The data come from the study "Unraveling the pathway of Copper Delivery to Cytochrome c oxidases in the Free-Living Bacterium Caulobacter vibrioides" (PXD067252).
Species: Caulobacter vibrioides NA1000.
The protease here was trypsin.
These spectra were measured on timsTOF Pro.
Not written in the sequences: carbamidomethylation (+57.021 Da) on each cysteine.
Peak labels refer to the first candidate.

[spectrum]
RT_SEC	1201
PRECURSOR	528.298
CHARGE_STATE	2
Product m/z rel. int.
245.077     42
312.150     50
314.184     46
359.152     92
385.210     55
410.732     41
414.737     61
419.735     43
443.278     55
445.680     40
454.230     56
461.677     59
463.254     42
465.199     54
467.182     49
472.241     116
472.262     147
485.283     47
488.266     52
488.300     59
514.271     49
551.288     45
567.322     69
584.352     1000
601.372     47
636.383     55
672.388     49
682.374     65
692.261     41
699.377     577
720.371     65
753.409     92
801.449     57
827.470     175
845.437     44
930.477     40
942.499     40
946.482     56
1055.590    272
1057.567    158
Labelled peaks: [(454.230, "b4-H2O"), (472.241, "b4"), (551.288, "b5-H2O"), (567.322, "y5-NH3"), (584.352, "y5"), (682.374, "b6"), (699.377, "y6"), (753.409, "b7"), (827.470, "y7"), (942.499, "y8"), (1055.590, "precursor")]
Top candidate: LDKDPLAQR - very strong
Modifications: none
Molecular formula: C45H78N14O15
Theoretical neutral mass: 1054.5771 Da
Bond coverage: 6 of 8
Protein: Parvulin-like PPIase (CCNA_03163, A0A0H3CAX1)
Taxon: Caulobacter vibrioides
Neutral mass: 1054.581 Da
Order taken from the database: P5-L6, Q8-R9